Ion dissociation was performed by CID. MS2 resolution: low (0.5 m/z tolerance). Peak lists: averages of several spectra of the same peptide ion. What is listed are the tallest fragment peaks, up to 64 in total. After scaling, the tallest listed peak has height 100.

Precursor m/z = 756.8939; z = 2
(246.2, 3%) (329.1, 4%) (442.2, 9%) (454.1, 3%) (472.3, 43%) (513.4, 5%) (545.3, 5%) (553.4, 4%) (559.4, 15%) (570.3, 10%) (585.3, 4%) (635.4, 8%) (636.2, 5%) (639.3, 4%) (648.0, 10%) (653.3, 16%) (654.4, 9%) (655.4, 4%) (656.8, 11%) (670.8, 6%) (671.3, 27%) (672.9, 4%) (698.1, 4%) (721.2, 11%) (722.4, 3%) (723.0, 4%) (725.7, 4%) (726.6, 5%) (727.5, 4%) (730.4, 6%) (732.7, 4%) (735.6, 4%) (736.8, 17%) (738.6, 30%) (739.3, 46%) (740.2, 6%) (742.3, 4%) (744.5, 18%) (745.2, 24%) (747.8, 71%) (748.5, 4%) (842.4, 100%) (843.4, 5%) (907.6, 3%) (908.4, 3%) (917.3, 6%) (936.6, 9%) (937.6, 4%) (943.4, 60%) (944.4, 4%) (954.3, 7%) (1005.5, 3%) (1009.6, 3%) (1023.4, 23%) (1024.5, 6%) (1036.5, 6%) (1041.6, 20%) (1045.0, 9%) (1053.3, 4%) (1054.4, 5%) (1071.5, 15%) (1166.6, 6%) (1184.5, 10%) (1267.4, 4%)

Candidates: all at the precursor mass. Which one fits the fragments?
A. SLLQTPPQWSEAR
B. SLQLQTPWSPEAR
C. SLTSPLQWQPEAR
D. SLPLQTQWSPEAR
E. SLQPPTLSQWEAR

B, that is, SLQLQTPWSPEAR.

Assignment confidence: 0.99
Assignments: {"246.2": "y2", "472.3": "y4", "559.4": "y5", "745.2": "y6", "842.4": "y7", "943.4": "y8", "1071.5": "y9", "1184.5": "y10", "656.8": "y11^2", "329.1": "b3", "442.2": "b4", "570.3": "b5", "671.3": "b6", "1041.6": "b9", "1054.4": "y9-NH3", "1166.6": "y10-H2O", "648.0": "y11-H2O^2", "553.4": "b5-NH3", "653.3": "b6-H2O", "936.6": "b8-H2O", "747.8": "precursor-H2O^2", "654.4": "b6-H2O isotope", "843.4": "y7 isotope", "944.4": "y8 isotope"}